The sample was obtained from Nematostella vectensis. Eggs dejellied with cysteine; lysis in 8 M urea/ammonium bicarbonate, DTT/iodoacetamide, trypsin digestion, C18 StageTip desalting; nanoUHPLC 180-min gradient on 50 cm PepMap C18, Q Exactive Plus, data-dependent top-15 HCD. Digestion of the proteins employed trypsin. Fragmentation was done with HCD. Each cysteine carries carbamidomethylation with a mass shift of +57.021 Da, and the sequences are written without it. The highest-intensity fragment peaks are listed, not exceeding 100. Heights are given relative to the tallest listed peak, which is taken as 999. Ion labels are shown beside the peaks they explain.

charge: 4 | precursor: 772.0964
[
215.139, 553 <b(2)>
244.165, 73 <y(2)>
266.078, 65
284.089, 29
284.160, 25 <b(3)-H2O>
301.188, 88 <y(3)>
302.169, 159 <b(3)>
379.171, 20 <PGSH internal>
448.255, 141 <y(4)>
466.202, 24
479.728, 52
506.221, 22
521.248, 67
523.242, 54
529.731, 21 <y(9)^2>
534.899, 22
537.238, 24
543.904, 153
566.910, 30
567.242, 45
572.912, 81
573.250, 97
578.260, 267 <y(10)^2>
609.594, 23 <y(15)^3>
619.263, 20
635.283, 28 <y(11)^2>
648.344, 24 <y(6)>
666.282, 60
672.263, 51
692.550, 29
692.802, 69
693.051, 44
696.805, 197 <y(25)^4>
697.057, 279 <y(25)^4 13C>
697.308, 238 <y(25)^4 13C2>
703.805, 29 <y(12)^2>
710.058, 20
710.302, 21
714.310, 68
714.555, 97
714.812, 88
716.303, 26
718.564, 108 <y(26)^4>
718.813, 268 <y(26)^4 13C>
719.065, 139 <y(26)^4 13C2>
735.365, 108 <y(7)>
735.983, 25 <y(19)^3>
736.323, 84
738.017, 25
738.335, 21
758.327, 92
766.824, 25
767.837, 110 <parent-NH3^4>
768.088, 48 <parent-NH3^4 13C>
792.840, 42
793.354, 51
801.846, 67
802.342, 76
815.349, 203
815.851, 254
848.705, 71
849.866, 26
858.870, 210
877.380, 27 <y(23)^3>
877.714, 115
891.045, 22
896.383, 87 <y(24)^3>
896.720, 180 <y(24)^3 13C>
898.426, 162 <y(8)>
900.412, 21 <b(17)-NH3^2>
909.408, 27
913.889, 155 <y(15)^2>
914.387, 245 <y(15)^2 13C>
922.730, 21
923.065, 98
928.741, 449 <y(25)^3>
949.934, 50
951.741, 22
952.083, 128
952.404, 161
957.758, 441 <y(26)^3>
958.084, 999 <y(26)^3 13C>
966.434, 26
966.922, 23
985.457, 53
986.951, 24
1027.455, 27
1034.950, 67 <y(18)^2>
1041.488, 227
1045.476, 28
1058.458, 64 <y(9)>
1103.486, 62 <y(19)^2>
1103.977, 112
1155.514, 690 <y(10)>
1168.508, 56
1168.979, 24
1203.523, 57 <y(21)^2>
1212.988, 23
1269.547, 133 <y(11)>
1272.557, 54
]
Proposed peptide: TLSPGSHAEHGGKPYCHNPCYSAEFGPK - 0.99
Elemental formula: C134H193N39O42S2 | Precursor error: -1.4 ppm | Explained intensity: 63% | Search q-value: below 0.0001 | Taxon: Nematostella vectensis | Precursor neutral mass: 3084.356 Da